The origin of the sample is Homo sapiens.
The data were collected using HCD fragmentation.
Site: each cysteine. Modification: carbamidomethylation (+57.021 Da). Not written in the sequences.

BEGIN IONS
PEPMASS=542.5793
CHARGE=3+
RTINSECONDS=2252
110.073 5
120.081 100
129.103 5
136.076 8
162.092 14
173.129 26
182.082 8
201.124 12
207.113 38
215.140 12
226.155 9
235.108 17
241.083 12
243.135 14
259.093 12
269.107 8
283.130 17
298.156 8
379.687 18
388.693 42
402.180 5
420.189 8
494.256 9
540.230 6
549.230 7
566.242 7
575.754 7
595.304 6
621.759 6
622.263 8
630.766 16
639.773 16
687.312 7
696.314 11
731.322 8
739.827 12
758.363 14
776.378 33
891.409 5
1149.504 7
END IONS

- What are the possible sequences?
  FSIEEEDPKMHTY - secure

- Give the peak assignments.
  immonium H = 110.07 | immonium F = 120.08 | immonium Y = 136.08 | internal-SI-CO = 173.13 | y1 = 182.08 | internal-SI = 201.12 | a2 = 207.11 | internal-IE-CO = 215.14 | internal-PK = 226.16 | b2 = 235.11 | internal-EE-H2O = 241.08 | internal-IE = 243.14 | internal-EE = 259.09 | internal-MH = 269.11 | y2 = 283.13 | y6-H2O++ = 379.69 | y6++ = 388.69 | y3-H2O = 402.18 | y3 = 420.19 | internal-PKMH = 494.26 | y9-H2O++ = 566.24 | internal-PKMHT = 595.30 | y10-H2O++ = 630.77 | y10++ = 639.77 | y11-H2O++ = 687.31 | y11++ = 696.31 | y12-NH3++ = 731.32 | y12++ = 739.83 | y6-H2O = 758.36 | y6 = 776.38 | y7 = 891.41

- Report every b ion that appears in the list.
  b2.

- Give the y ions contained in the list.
  y1, y2, y3, y6, y7, y10, y11 and y12.

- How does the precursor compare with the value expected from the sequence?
  The calculated m/z is 542.5766, so the error is +5.0 ppm.